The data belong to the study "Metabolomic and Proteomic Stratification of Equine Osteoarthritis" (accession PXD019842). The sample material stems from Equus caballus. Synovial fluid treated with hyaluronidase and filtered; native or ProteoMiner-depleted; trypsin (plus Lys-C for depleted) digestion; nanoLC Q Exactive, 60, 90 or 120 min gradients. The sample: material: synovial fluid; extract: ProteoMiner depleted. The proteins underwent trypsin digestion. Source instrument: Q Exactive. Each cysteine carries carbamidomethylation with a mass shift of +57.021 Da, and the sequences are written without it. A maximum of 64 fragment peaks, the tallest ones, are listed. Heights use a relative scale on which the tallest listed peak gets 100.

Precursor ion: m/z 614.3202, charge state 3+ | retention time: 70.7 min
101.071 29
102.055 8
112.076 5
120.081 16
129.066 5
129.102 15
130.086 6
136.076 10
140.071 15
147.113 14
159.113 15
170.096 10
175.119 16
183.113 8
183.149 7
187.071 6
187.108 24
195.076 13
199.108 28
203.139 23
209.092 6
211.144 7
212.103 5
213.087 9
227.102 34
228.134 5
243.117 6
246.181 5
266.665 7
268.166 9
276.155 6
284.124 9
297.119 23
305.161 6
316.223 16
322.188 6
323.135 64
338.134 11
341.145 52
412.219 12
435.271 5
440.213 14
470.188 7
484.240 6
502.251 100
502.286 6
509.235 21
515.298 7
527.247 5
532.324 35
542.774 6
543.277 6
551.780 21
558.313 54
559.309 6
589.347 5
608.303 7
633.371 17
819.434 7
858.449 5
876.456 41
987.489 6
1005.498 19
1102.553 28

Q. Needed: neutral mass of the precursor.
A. By the relation M = (m/z − 1.00728) × 3, M is 1839.939 Da.

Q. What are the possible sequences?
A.
1. (pyro)-QTQVSVLPEGGETPLFR - firm

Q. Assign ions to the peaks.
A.
* 101.07 = Imm-Q
* 102.06 = Imm-E
* 120.08 = Imm-F
* 159.11 = internal VS-CO
* 175.12 = y1
* 183.15 = internal LP-CO
* 187.07 = internal EG
* 187.11 = internal VS
* 195.08 = b2-H2O
* 199.11 = internal TP
* 209.09 = internal PE-H2O
* 211.14 = internal LP
* 213.09 = b2
* 227.10 = internal PE
* 228.13 = internal QV
* 266.67 = y4^2
* 284.12 = internal PEG
* 305.16 = y2-NH3
* 322.19 = y2
* 323.14 = b3-H2O
* 341.15 = b3
* 412.22 = a4
* 435.27 = y3
* 440.21 = b4
* 470.19 = internal PEGGE
* 509.24 = b5-H2O
* 515.30 = y4-NH3
* 527.25 = b5
* 532.32 = y4
* 542.77 = y10-H2O^2
* 543.28 = y10-H2O^2 M+1
* 551.78 = y10^2
* 608.30 = b6-H2O
* 633.37 = y5
* 819.43 = y7
* 858.45 = y8-H2O
* 876.46 = y8
* 987.49 = y9-H2O
* 1005.50 = y9
* 1102.55 = y10

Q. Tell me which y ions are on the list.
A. y1, y2, y3, y4, y5, y7, y8, y9 and y10.

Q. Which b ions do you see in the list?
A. b2, b3, b4 and b5.

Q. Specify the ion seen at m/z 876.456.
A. Identity of m/z 876.456: y8 - the last 8 residues (GGETPLFR), charge 1+.